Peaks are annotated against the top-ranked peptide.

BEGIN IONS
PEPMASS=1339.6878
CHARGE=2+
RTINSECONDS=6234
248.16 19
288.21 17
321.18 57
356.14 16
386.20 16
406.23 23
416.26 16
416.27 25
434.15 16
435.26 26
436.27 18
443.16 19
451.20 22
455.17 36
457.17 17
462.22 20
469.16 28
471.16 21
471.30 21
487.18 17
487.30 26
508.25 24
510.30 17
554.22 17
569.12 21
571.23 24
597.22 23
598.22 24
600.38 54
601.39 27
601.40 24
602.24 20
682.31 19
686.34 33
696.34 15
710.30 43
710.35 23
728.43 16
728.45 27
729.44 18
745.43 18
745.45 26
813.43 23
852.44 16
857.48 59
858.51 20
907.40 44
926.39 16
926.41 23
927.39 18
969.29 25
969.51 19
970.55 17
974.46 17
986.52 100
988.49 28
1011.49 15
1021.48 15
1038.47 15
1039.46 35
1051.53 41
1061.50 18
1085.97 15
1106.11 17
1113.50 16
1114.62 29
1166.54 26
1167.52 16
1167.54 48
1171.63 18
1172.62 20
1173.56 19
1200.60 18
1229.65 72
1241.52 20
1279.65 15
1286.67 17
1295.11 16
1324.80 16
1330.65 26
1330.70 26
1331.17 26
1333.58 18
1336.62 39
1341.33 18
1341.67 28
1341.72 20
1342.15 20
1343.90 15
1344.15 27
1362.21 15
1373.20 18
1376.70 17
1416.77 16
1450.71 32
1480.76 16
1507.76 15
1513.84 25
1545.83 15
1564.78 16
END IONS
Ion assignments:
288.21,y2
416.26,y3
434.15,internal C[+71.0371]MQ
469.16,b3
487.30,y4
597.22,b4
600.38,y5
710.30,b5
728.45,y6
857.48,y7
969.51,y8-NH3
986.52,y8
1038.47,b8
1166.54,b9
1172.62,y10
1229.65,y11
1330.70,parent-H2O²⁺
1331.17,parent-NH3²⁺
1336.62,b11
Proposed peptides:
  YC[+71.0371]MQLSQIQGLIGSVEEQLAQLR - 99%
Modifications: propionamide on C2
Monoisotopic mass: 2677.3568 Da
Precursor mass error: +1.6 ppm
Share of listed intensity explained: 27%
Bonds covered: 15 of 22
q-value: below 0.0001
Source protein: Keratin, type I cytoskeletal 16 (KRT16, P08779)
Protein's organism: Homo sapiens
Precursor neutral mass: 2677.361 Da
Residues whose order the peaks leave open: Y1-M3, S6-I8, G10-L11, S14-V15, L22-R23

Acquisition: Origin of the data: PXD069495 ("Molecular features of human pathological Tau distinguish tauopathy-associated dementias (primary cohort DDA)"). The sample was obtained from Homo sapiens. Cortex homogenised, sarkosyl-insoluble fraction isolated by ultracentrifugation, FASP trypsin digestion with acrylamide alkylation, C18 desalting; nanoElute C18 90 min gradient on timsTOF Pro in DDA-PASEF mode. The protease here was trypsin. Instrument = timsTOF Pro.